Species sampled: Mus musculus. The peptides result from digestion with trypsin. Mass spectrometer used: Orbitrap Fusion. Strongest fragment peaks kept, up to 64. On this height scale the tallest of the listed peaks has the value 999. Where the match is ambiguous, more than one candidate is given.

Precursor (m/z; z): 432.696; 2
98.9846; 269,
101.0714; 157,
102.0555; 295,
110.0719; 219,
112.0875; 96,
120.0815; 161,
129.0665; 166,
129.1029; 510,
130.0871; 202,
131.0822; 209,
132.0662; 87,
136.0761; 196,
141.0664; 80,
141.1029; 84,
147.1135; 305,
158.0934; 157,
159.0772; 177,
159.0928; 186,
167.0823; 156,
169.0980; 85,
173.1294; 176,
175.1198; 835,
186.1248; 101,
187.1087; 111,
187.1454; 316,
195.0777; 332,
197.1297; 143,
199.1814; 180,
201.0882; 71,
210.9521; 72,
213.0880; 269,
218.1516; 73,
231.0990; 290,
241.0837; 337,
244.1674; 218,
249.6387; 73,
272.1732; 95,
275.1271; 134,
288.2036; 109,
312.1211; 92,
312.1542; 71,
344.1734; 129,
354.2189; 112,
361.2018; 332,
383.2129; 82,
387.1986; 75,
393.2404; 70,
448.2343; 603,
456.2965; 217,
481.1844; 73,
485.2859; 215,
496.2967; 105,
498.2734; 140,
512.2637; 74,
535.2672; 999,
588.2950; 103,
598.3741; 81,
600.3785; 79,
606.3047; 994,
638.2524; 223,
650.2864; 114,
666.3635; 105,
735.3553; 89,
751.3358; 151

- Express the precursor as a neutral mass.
  Using (m/z − 1.00728) × 2, the mass is 863.377 Da.

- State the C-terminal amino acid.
  The residue is arginine (R).

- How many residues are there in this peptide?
  The peptide is 7 residues long.

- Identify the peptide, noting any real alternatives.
  EEASSWR
Probability correct: 99%

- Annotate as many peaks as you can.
  102.0555 [a1], 112.0875 [imm. R-NH3], 131.0822 [int(AS-CO)], 141.0664 [int(AS-H2O)], 158.0934 [y1-NH3], 159.0772 [int(AS)], 159.0928 [imm. W], 175.1198 [y1], 201.0882 [int(EA)], 231.0990 [a2], 241.0837 [b2-H2O], 312.1211 [b3-H2O], 344.1734 [y2-NH3], 361.2018 [y2], 448.2343 [y3], 535.2672 [y4], 588.2950 [y5-H2O], 606.3047 [y5], 735.3553 [y6]